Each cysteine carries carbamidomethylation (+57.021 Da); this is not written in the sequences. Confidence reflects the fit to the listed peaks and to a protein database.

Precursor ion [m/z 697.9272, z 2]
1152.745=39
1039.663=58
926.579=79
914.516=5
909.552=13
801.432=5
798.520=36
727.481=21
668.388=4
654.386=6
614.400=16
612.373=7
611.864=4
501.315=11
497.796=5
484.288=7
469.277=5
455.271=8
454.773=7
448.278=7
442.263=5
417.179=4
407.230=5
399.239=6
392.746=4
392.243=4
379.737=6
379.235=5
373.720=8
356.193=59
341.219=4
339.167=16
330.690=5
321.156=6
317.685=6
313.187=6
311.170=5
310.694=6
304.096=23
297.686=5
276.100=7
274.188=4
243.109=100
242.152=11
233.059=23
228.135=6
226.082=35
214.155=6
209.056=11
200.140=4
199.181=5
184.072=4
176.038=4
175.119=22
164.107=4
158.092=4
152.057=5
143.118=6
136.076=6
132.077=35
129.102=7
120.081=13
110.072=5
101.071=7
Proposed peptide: NQLIQAILNIVR
ID confidence: 0.50
Runners-up: NQLIQALLNIVR [0.50]
The sequence fits with Ile and with Leu.
Measured neutral mass: 1393.840 Da
Peak assignments (top candidate):
ion	m/z
imm(Q)	101.071
y1-NH3	158.092
y1	175.119
internal-LN-CO	200.140
internal-QL-CO	214.155
b2-NH3	226.082
internal-LN	228.135
internal-QL	242.152
b2	243.109
y2	274.188
internal-IQA	313.187
b3-NH3	339.167
internal-ILN	341.219
b3	356.193
b4	469.277
y4-NH3	484.288
y4	501.315
y5	614.400
y6	727.481
y7	798.520
y8-NH3	909.552
y8	926.579
y9	1039.663
y10	1152.745

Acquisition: The sample comes from Methylomonas sp. Cell lysate proteins (100 µg) in TEAB reduced with DTT, alkylated with IAA, trypsin-digested, desalted on Oasis HLB; nanoLC on PepMap C18 50 cm, 130 min gradient; Q Exactive Plus positive mode, data-dependent top 12. The sample: strain: DH-1; material: cells; medium: nitrate mineral salts medium with 20% methane. Digestion: trypsin. Instrument and fragmentation method: Q Exactive Plus, HCD.